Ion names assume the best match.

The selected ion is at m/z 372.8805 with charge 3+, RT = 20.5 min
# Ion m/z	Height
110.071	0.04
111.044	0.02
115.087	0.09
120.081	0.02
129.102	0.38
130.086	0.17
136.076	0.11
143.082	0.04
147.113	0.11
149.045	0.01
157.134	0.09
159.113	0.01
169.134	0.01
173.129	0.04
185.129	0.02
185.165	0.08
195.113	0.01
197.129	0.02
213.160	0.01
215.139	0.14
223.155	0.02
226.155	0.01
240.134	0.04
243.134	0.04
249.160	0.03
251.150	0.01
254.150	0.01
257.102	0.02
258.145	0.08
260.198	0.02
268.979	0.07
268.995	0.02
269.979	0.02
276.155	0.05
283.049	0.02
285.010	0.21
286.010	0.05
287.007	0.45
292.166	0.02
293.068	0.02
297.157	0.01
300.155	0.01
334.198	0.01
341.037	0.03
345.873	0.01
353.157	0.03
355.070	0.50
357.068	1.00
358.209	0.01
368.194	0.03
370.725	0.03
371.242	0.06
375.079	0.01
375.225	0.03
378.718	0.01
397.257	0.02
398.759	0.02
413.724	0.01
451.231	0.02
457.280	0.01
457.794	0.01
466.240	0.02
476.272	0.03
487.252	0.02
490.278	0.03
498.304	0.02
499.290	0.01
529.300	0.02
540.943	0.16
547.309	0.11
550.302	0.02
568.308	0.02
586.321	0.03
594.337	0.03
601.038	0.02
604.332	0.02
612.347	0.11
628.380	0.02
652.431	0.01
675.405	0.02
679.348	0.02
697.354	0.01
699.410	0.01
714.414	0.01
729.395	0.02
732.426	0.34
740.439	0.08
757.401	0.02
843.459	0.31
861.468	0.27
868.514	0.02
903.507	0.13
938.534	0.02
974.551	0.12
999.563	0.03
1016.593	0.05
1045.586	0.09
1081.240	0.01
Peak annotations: 147.113 -> y1, 276.155 -> y2, 375.225 -> y3, 476.272 -> y4, 547.309 -> y5, 675.405 -> y6, 732.426 -> y7, 861.468 -> y8, 974.551 -> y9, 1045.586 -> y10, 143.082 -> b2, 129.102 -> y1-H2O, 130.086 -> y1-NH3, 258.145 -> y2-H2O, 529.300 -> y5-H2O, 714.414 -> y7-H2O, 843.459 -> y8-H2O, 115.087 -> a2, 300.155 -> internal LEG, 358.209 -> internal GKAT
Proposed sequence: AALEGKATVEK [firm, 99%]
Modified residues: none
Molecular formula: C48H85N13O17
Intensity explained: 34%
Protein: Numb-like protein (NUMBL, Q9Y6R0)
Location: 582-592
Protein's organism: Homo sapiens
Order not shown by the fragments: none
Probably co-isolated: VIYKNTHIK [z=3] - 213.160 -> b2, 260.198 -> y2, 397.257 -> y3, 498.304 -> y4, 612.347 -> y5, 740.439 -> y6, 903.507 -> y7, 1016.593 -> y8

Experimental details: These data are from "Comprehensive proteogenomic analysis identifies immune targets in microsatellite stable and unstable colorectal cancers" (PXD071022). The sample is from Homo sapiens. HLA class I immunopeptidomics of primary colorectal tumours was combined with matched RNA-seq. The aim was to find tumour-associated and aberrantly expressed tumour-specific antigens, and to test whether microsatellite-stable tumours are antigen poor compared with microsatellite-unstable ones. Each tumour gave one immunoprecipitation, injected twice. Sample conditions: material: primary tumor tissue (colon); clinical group: colorectal adenocarcinoma; extract: HLA class I peptides (W6/32 immunoprecipitation). Sample preparation did not include digestion with a protease. Acquired on Orbitrap Ascend.